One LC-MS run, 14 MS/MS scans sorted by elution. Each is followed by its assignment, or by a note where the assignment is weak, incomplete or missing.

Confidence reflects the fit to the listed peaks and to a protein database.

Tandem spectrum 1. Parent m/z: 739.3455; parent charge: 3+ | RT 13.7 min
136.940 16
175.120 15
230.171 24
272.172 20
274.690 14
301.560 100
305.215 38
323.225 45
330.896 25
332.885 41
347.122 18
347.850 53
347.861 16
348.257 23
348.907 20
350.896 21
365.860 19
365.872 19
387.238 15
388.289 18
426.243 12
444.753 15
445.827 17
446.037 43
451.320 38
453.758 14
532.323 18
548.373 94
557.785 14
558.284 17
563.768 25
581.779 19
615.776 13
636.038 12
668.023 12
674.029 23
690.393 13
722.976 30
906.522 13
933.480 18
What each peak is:
* 451.320 = y_1+
* 548.373 = y_2+
* 274.690 = y_2++
* 906.522 = y_6+
* 305.215 = tag ion
Interpretation: [+304.2071]-RRS[+79.9663]S[+79.9663]DEDATGEPK[+304.2071] [0.40]; else [+304.2071]-RRSS[+79.9663]DEDAT[+79.9663]GEPK[+304.2071] [0.35]; else [+304.2071]-RRS[+79.9663]SDEDAT[+79.9663]GEPK[+304.2071] [0.10]
Same sequence; the site is what is uncertain.
Protein match: DNA-directed RNA polymerase III subunit RPC3 (Polr3c, Q9D483) | Position in protein: 202-214 | Observed mass: 2215.015 Da

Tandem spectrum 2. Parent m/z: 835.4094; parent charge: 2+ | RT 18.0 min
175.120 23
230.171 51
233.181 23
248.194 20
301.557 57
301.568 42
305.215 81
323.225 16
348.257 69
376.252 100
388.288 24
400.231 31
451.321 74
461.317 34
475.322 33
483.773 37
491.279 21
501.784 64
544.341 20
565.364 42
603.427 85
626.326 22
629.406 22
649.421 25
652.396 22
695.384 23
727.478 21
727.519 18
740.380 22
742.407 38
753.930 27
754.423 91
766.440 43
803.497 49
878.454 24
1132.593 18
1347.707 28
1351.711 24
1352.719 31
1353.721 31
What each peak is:
* 451.321 = y_1+
* 565.364 = y_2+
* 652.396 = y_3+
* 766.440 = y_4+
* 376.252 = b_1+
* 475.322 = b_2+
* 544.341 = b_3-H3PO4+
* 348.257 = a_1+
* 305.215 = tag ion
Interpretation: [+304.2071]-AVS[+79.9663]M[+15.9949]DNSNK[+304.2071] [0.99]
Mass error: +0.2 ppm | Matched intensity: 32% | Bond coverage: 6 of 8 | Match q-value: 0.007 | Protein match: Forkhead box protein O3 (Foxo3, Q9WVH4) | Position in protein: 250-258 | Observed mass: 1668.804 Da

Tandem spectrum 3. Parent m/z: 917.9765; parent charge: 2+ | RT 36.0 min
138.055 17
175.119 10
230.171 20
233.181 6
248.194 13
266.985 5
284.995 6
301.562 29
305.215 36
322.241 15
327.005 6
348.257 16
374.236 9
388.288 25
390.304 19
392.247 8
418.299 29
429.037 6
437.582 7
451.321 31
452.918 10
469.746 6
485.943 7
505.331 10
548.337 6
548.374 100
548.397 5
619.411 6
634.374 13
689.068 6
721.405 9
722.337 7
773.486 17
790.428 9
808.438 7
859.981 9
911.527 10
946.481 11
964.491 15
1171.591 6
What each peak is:
* 451.321 = y_1+
* 548.374 = y_2+
* 773.486 = y_4+
* 418.299 = b_1+
* 505.331 = b_2+
* 634.374 = b_3+
* 721.405 = b_4+
* 808.438 = b_5+
* 790.428 = b_5-H2O+
* 964.491 = b_7-H3PO4+
* 390.304 = a_1+
* 305.215 = tag ion
Interpretation: [+304.2071]-LSESSSS[+79.9663]PQPK[+304.2071] [0.85]; else [+304.2071]-LSESSS[+79.9663]SPQPK[+304.2071] [0.10]
Same sequence; the site is what is uncertain.
Mass error: +0.8 ppm | Matched intensity: 51% | Bond coverage: 8 of 10 | Protein match: MSL complex subunit 3 (Msl3, Q9WVG9) | Position in protein: 365-375 | Observed mass: 1833.938 Da

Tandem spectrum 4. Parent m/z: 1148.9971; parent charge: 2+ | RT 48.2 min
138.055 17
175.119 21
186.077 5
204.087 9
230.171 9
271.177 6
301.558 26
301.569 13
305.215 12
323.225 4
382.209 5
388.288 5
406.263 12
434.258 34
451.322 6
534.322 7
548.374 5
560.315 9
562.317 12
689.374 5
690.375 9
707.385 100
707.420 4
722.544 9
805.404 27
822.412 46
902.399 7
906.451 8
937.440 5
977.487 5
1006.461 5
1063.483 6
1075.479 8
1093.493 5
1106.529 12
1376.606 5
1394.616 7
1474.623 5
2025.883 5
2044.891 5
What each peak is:
* 175.119 = y_1+
* 560.315 = y_5+
* 707.385 = y_6+
* 822.412 = y_7+
* 937.440 = y_8+
* 434.258 = b_1+
* 562.317 = b_2+
* 690.375 = b_3+
* 805.404 = b_4+
* 906.451 = b_5+
* 977.487 = b_6+
* 1106.529 = b_7+
* 271.177 = y_2-NH3+
* 689.374 = y_6-H2O+
* 1006.461 = y_9-H3PO4+
* 1093.493 = y_10-H3PO4+
* 1394.616 = y_13-H3PO4+
* 406.263 = a_1+
* 534.322 = a_2+
* 305.215 = tag ion
Interpretation: [+304.2071]-EQQDTAESS[+79.9663]DDFGSQLR [0.90]; else [+304.2071]-EQQDTAES[+79.9663]SDDFGSQLR [0.10]
Same sequence; the site is what is uncertain.
Mass error: -0.9 ppm | Matched intensity: 69% | Bond coverage: 12 of 16 | Protein match: Protein bassoon (Bsn, O88737) | Position in protein: 810-826 | Observed mass: 2295.980 Da

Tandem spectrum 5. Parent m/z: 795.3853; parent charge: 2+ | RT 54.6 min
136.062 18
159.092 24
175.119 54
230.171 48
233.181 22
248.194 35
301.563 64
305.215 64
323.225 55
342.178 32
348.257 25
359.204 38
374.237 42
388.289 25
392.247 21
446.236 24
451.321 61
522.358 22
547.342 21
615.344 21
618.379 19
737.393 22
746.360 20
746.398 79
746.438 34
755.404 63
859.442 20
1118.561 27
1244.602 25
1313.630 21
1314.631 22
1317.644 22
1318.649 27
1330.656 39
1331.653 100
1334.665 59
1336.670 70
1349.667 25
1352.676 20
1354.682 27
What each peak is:
* 175.119 = y_1+
* 359.204 = y_3+
* 446.236 = y_4+
* 746.360 = y_6+
* 859.442 = y_7+
* 1118.561 = y_10+
* 342.178 = y_3-NH3+
* 746.438 = b_5-H3PO4+
* 746.398 = precursor-H3PO4++
* 159.092 = W immonium
* 305.215 = tag ion
Interpretation: [+304.2071]-S[+79.9663]SATLWNSPSR [0.85]; else [+304.2071]-SSAT[+79.9663]LWNSPSR [0.05]; else [+304.2071]-SS[+79.9663]ATLWNSPSR [0.05]
Same sequence; the site is what is uncertain.
Mass error: -0.7 ppm | Matched intensity: 29% | Bond coverage: 6 of 10 | Protein match: MAP7 domain-containing protein 1 (Map7d1, A2AJI0) | Position in protein: 275-285 | Observed mass: 1588.756 Da

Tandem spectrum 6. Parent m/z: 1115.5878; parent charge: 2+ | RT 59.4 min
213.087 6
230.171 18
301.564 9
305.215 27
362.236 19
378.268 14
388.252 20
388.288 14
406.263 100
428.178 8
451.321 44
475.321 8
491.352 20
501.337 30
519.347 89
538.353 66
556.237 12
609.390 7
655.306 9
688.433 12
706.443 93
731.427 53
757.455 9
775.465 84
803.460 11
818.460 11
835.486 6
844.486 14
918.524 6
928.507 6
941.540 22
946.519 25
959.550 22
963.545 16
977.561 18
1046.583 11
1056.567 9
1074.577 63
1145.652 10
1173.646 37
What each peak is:
* 451.321 = y_1+
* 538.353 = y_2+
* 609.390 = y_3+
* 706.443 = y_4+
* 406.263 = b_1+
* 519.347 = b_2+
* 731.427 = b_4+
* 818.460 = b_5+
* 946.519 = b_6+
* 1074.577 = b_7+
* 1173.646 = b_8+
* 688.433 = y_4-H2O+
* 775.465 = y_5-H3PO4+
* 959.550 = y_7-H3PO4+
* 501.337 = b_2-H2O+
* 928.507 = b_6-H2O+
* 1056.567 = b_7-H2O+
* 378.268 = a_1+
* 491.352 = a_2+
* 918.524 = a_6+
* 1046.583 = a_7+
* 1145.652 = a_8+
* 213.087 = internal PD
* 428.178 = internal PDSQ
* 556.237 = internal PDSQQ
* 655.306 = internal PDSQQV
* 305.215 = tag ion
Interpretation: [+304.2071]-TLPDSQQVPSS[+79.9663]PASK[+304.2071] [0.95]
Mass error: +3.2 ppm | Matched intensity: 83% | Bond coverage: 11 of 14 | Protein match: Regulator of G-protein signaling 12 (Rgs12, Q8CGE9) | Position in protein: 840-854 | Observed mass: 2229.161 Da

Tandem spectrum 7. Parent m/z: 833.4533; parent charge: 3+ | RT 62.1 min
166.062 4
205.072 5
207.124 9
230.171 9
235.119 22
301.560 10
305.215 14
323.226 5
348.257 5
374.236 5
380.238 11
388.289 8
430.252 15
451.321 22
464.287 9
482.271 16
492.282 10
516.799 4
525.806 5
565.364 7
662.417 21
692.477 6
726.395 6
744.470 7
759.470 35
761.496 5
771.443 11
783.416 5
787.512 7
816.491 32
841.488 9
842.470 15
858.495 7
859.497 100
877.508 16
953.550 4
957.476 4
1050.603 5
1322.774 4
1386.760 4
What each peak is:
* 451.321 = y_1+
* 565.364 = y_2+
* 662.417 = y_3+
* 759.470 = y_4+
* 380.238 = y_4++
* 816.491 = y_5+
* 953.550 = y_6+
* 1050.603 = y_7+
* 525.806 = y_7++
* 771.443 = y_12++
* 957.476 = b_5+
* 744.470 = b_4-H3PO4+
* 859.497 = b_5-H3PO4+
* 430.252 = b_5-H3PO4++
* 207.124 = internal PH-CO
* 235.119 = internal PH
* 492.282 = internal PPSPL
* 305.215 = tag ion
Interpretation: [+304.2071]-RTLS[+79.9663]DPPSPLPHGPPNK[+304.2071] [0.60]; else [+304.2071]-RT[+79.9663]LSDPPSPLPHGPPNK[+304.2071] [0.40]
Same sequence; the site is what is uncertain.
Protein match: Arf-GAP with SH3 domain, ANK repeat and PH domain-containing protein 1 (Asap1, Q9QWY8) | Position in protein: 851-867 | Observed mass: 2497.338 Da

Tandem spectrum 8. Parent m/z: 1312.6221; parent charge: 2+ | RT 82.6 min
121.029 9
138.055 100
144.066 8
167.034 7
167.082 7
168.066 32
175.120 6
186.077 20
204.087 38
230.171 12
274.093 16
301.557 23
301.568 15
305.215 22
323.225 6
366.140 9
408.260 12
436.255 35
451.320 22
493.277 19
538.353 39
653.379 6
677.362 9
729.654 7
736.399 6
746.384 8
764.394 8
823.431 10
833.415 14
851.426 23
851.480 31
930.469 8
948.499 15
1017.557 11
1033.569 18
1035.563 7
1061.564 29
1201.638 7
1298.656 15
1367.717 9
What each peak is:
* 451.320 = y_1+
* 538.353 = y_2+
* 653.379 = y_3+
* 851.480 = y_5+
* 1035.563 = y_7+
* 436.255 = b_1+
* 493.277 = b_2+
* 677.362 = b_4+
* 764.394 = b_5+
* 851.426 = b_6+
* 1061.564 = b_8+
* 1017.557 = y_7-H2O+
* 1201.638 = y_9-H3PO4+
* 746.384 = b_5-H2O+
* 833.415 = b_6-H2O+
* 930.469 = b_7-H2O+
* 408.260 = a_1+
* 736.399 = a_5+
* 823.431 = a_6+
* 1033.569 = a_8+
* 305.215 = tag ion
Interpretation: [+304.2071]-MGPSSSPIPS[+79.9663]PS[+79.9663]PSPTDSK[+304.2071] [0.85]; else [+304.2071]-MGPSSSPIPS[+79.9663]PSPS[+79.9663]PTDSK[+304.2071] [0.15]
Same sequence; the site is what is uncertain.
Mass error: +6.0 ppm | Matched intensity: 49% | Bond coverage: 11 of 18 | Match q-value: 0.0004 | Protein match: Protein kinase C gamma type (Prkcg, P63318) | Position in protein: 317-335 | Observed mass: 2623.230 Da

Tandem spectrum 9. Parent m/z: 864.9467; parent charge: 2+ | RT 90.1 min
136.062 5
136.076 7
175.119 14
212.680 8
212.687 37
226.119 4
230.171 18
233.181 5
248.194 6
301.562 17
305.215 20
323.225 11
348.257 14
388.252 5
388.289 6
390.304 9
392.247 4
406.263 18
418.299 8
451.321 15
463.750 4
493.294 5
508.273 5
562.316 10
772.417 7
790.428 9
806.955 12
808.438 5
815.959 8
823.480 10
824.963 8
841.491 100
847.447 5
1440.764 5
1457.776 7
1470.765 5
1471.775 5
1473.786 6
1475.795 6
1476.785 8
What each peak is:
* 175.119 = y_1+
* 841.491 = y_9+
* 406.263 = b_1+
* 493.294 = b_2+
* 823.480 = y_9-H2O+
* 562.316 = b_3-H3PO4+
* 790.428 = b_5-H3PO4+
* 847.447 = b_6-H3PO4+
* 815.959 = precursor-H3PO4++
* 226.119 = internal GPA
* 305.215 = tag ion
Interpretation: [+304.2071]-TSS[+79.9663]LDGPAAAVLSR [0.85]
Mass error: +0.5 ppm | Matched intensity: 44% | Bond coverage: 4 of 13 | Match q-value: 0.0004 | Protein match: Rho GTPase-activating protein 22 (Arhgap22, Q8BL80) | Position in protein: 395-408 | Observed mass: 1727.879 Da

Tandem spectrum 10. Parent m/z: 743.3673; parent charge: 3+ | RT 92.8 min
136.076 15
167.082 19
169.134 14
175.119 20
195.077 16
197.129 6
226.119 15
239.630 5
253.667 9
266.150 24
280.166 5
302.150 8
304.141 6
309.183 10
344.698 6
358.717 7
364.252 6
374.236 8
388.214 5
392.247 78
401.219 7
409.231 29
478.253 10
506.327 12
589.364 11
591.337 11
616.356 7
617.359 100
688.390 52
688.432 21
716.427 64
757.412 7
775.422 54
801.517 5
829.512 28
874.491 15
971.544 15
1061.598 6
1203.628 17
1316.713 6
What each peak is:
* 175.119 = y_1+
* 409.231 = y_3+
* 392.247 = b_1+
* 617.359 = b_3+
* 716.427 = b_4+
* 829.512 = b_5+
* 478.253 = y_4-H3PO4+
* 239.630 = y_4-H3PO4++
* 591.337 = y_5-H3PO4+
* 688.390 = y_6-H3PO4+
* 344.698 = y_6-H3PO4++
* 775.422 = y_7-H3PO4+
* 388.214 = y_7-H3PO4++
* 874.491 = y_8-H3PO4+
* 971.544 = y_9-H3PO4+
* 1061.598 = b_7-H3PO4+
* 364.252 = a_1+
* 589.364 = a_3+
* 688.432 = a_4+
* 801.517 = a_5+
* 169.134 = internal PV-CO
* 197.129 = internal PV
* 226.119 = internal PQ
* 136.076 = Y immonium
Interpretation: [+304.2071]-SPQVLYS[+79.9663]PVSPLS[+79.9663]PHR [0.98]
Mass error: +1.6 ppm | Matched intensity: 78% | Bond coverage: 6 of 15 | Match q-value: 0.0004 | Protein match: Protein bassoon (Bsn, O88737) | Position in protein: 2799-2814 | Observed mass: 2227.080 Da

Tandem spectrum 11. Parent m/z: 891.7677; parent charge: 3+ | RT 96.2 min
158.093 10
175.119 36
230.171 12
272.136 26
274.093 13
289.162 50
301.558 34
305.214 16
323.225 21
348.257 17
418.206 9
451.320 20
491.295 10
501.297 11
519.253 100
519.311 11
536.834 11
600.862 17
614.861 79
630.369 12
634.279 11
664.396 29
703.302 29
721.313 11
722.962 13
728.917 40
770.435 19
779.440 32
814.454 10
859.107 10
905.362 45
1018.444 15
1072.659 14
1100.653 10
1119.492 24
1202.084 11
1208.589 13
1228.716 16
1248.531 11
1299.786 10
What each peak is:
* 175.119 = y_1+
* 289.162 = y_2+
* 418.206 = y_3+
* 519.253 = y_4+
* 634.279 = y_5+
* 491.295 = b_1+
* 501.297 = b_6++
* 1100.653 = b_7+
* 1228.716 = b_8+
* 614.861 = b_8++
* 664.396 = b_9++
* 728.917 = b_10++
* 779.440 = b_11++
* 158.093 = y_1-NH3+
* 272.136 = y_2-NH3+
* 703.302 = y_6-H3PO4+
* 905.362 = y_8-H3PO4+
* 1018.444 = y_9-H3PO4+
* 1119.492 = y_10-H3PO4+
* 1248.531 = y_11-H3PO4+
* 630.369 = b_2-NH3+
* 814.454 = b_4-NH3+
* 770.435 = b_11-H2O++
* 1072.659 = a_7+
* 859.107 = precursor-H3PO4+++
* 305.214 = tag ion
Interpretation: [+304.2071]-WRPSIGVQVETISDS[+79.9663]DTENR [0.65]; else [+304.2071]-WRPSIGVQVETIS[+79.9663]DSDTENR [0.35]
Same sequence; the site is what is uncertain.
Protein match: Disks large-associated protein 3 (Dlgap3, Q6PFD5) | Position in protein: 629-648 | Observed mass: 2672.281 Da

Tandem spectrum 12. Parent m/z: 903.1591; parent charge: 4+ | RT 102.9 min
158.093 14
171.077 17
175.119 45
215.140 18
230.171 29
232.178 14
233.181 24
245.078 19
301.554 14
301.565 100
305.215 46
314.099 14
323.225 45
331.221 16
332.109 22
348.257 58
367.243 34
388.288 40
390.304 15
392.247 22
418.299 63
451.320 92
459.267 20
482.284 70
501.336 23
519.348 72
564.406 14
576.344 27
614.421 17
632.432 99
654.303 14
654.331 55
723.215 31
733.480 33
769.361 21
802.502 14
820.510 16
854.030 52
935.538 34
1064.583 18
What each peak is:
* 175.119 = y_1+
* 482.284 = y_4+
* 654.331 = y_6+
* 769.361 = y_7+
* 418.299 = b_1+
* 519.348 = b_2+
* 632.432 = b_3+
* 733.480 = b_4+
* 820.510 = b_5+
* 935.538 = b_6+
* 1064.583 = b_7+
* 158.093 = y_1-NH3+
* 501.336 = b_2-H2O+
* 614.421 = b_3-H2O+
* 802.502 = b_5-H2O+
* 390.304 = a_1+
* 215.140 = internal TL
* 245.078 = internal DE
* 314.099 = internal SDE-H2O
* 332.109 = internal SDE
* 305.215 = tag ion
Interpretation: [+304.2071]-LTLTSDES[+79.9663]TLIEDGNGRS[+79.9663]DGSLDDGDGIHR [0.20]; else [+304.2071]-LTLTSDES[+79.9663]TLIEDGNGRSDGS[+79.9663]LDDGDGIHR [0.20]; else [+304.2071]-LTLTSDESTLIEDGNGRS[+79.9663]DGS[+79.9663]LDDGDGIHR [0.15]; else [+304.2071]-LTLTSDES[+79.9663]T[+79.9663]LIEDGNGRSDGSLDDGDGIHR [0.10]
Same sequence; the site is what is uncertain.
Observed mass: 3608.607 Da

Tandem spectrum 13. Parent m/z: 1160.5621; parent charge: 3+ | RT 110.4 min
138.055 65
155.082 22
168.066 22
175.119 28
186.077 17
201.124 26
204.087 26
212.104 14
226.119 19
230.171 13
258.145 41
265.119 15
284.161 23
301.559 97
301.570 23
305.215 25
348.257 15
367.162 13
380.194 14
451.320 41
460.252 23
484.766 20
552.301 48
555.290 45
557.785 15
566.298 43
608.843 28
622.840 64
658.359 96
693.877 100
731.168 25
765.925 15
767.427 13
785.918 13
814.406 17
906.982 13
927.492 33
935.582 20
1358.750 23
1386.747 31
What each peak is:
* 484.766 = b_6++
* 566.298 = b_7++
* 622.840 = b_8++
* 658.359 = b_9++
* 1386.747 = b_10+
* 693.877 = b_10++
* 785.918 = b_12++
* 906.982 = b_14++
* 201.124 = y_2-H3PO4+
* 557.785 = b_7-NH3++
* 1358.750 = a_10+
* 212.104 = internal GPG
* 367.162 = internal PGPD
* 305.215 = tag ion
Interpretation: [+304.2071]-RPSHEGYLAAPSLEGPGPDGDGQM[+15.9949]QLVTS[+79.9663]L [0.75]; else [+304.2071]-RPSHEGYLAAPSLEGPGPDGDGQM[+15.9949]QLVT[+79.9663]SL [0.10]
Same sequence; the site is what is uncertain.
Protein match: Adhesion G protein-coupled receptor L1 (Adgrl1, Q80TR1) | Position in protein: 1437-1466 | Observed mass: 3478.664 Da

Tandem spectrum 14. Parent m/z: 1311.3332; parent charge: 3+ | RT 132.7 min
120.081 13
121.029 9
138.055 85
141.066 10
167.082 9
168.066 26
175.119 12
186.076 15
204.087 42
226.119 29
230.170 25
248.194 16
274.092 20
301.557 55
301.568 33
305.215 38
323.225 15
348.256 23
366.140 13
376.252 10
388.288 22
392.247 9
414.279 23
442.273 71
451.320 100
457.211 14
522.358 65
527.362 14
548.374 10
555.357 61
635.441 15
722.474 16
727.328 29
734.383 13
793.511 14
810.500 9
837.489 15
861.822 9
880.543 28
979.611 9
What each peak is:
* 451.320 = y_1+
* 522.358 = y_2+
* 635.441 = y_3+
* 722.474 = y_4+
* 793.511 = y_5+
* 880.543 = y_6+
* 979.611 = y_7+
* 442.273 = b_1+
* 555.357 = b_2+
* 837.489 = b_5-H2O+
* 414.279 = a_1+
* 527.362 = a_2+
* 226.119 = internal PQ
* 305.215 = tag ion
Interpretation: [+304.2071]-HLSNVSSTGSIDMVDS[+79.9663]PQLATLADEVSASLAK[+304.2071] [0.40]; else [+304.2071]-HLS[+79.9663]NVSSTGSIDMVDSPQLATLADEVSASLAK[+304.2071] [0.15]; else [+304.2071]-HLSNVS[+79.9663]STGSIDMVDSPQLATLADEVSASLAK[+304.2071] [0.10]; else [+304.2071]-HLSNVSS[+79.9663]TGSIDMVDSPQLATLADEVSASLAK[+304.2071] [0.05]
Same sequence; the site is what is uncertain.
Observed mass: 3930.978 Da

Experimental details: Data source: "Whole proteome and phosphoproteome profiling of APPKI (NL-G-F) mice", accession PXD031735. The sample was prepared from Mus musculus. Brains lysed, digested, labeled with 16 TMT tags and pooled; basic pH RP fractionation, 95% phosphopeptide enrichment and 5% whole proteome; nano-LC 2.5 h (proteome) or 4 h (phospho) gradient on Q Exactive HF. Conditions of this sample: material: brain. Protease used: trypsin. Spectra were recorded on Q Exactive HF using HCD fragmentation.